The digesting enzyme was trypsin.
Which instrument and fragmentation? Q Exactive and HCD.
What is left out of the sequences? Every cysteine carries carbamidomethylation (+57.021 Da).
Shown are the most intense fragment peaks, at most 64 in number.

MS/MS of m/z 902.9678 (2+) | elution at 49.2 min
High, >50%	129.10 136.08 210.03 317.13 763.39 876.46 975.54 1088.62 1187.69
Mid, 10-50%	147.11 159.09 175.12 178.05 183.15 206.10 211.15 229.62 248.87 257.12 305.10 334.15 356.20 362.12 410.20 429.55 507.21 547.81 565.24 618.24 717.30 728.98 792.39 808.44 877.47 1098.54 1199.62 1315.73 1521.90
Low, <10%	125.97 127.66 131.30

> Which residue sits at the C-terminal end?
Arginine [R].

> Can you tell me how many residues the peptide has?
The peptide has 15 residues.

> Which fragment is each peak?
175.12 y1 +R
763.39 y6
876.46 y7 +L
975.54 y8 +V
1088.62 y9 +L
1187.69 y10 +V
305.10 b2 +[Acetyl]-MM
362.12 b3 +G
618.24 b5 +QQ
717.30 b6 +V
257.12 int QQ
317.13 int MGQ

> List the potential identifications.
[Acetyl]-MMGQQVLVLSQNMKR (0.99)

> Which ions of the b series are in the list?
b2, b3, b5 and b6.